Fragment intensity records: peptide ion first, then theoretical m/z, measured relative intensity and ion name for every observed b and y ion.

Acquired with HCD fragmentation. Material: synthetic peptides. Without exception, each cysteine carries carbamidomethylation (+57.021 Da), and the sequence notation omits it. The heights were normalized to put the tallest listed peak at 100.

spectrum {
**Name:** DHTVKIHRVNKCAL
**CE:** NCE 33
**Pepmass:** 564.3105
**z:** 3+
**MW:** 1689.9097
m/z|интенсивность|отнесение
132.102|16|y1
203.139|12|y2
253.093|100|b2
354.141|28|b3
363.170|8|y3
491.265|12|y4
619.861|20|y10^2+
664.881|12|b11^2+
669.395|32|y11^2+
719.919|92|y12^2+
780.415|4|b13^2+
997.536|8|y8
1110.620|4|y9
}

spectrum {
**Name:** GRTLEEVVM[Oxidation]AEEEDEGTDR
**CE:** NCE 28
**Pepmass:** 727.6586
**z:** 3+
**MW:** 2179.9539
m/z|интенсивность|отнесение
175.119|14|y1
290.146|8|y2
391.194|8|y3
393.211|20|b7^2+
428.262|2|b4
442.745|22|b8^2+
448.215|43|y4
516.263|43|b9^2+
551.782|16|b10^2+
557.304|12|b5
577.258|35|y5
616.303|4|b11^2+
649.246|17|y11^2+
686.347|50|b6
692.285|45|y6
698.780|6|y12^2+
785.415|100|b7
802.859|3|b14^2+
821.327|57|y7
884.484|92|b8
950.370|78|y8
1031.519|27|b9
1079.412|46|y9
1102.556|15|b10
1150.449|53|y10
1231.599|9|b11
1297.485|14|y11
1360.641|3|b12
}

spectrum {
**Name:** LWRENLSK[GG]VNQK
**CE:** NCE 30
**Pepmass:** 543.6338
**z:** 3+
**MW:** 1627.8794
m/z|интенсивность|отнесение
147.113|15|y1
275.171|8|y2
300.171|5|b2
350.182|11|b5^2+
365.714|8|y5^2+
389.214|32|y3
406.724|5|b6^2+
409.230|12|y6^2+
450.240|6|b7^2+
456.272|5|b3
465.772|4|y7^2+
488.283|53|y4
571.309|8|b8^2+
585.314|6|b4
620.844|5|b9^2+
665.365|40|y10^2+
677.865|2|b10^2+
699.357|58|b5
730.421|40|y5
741.894|5|b11^2+
758.405|100|y11^2+
812.441|29|b6
817.453|52|y6
899.473|21|b7
930.537|4|y7
1141.611|3|b8
}

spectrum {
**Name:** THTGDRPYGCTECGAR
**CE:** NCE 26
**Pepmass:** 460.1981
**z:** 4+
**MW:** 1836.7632
m/z|интенсивность|отнесение
175.119|7|y1
232.108|11|y4^2+
239.114|25|b2
246.156|4|y2
303.178|37|y3
329.154|1|b9^3+
340.162|2|b3
383.186|2|b7^2+
463.208|100|y4
464.717|7|b8^2+
493.228|17|b9^2+
573.243|28|b10^2+
592.251|11|y5
623.767|20|b11^2+
688.288|11|b12^2+
693.298|2|y6
}